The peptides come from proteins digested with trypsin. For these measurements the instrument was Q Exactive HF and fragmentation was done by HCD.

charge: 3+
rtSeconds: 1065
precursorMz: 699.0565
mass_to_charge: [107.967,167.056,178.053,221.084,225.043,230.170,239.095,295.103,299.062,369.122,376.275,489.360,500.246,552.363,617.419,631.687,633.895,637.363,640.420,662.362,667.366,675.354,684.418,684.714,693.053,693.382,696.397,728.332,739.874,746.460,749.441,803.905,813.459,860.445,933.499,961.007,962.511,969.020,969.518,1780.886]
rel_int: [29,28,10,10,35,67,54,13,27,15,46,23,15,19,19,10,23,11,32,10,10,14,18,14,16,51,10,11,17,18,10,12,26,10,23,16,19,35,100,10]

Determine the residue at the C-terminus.
Lysine, written K.

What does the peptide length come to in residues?
It contains 13 residues.

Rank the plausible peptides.
ANQREETYK(tmt)EQIK(tmt) - 0.99

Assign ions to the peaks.
- intact tag, 230.170
- y1, 376.275
- y2, 489.360
- y5++, 552.363
- y3, 617.419
- y6++, 633.895
- y11+++, 637.363
- b9++, 675.354
- y7++, 684.418
- p-H2O+++, 693.053
- p-NH3+++, 693.382
- b6, 728.332
- b10++, 739.874
- y4, 746.460
- b11++, 803.905
- y9++, 813.459
- b12++, 860.445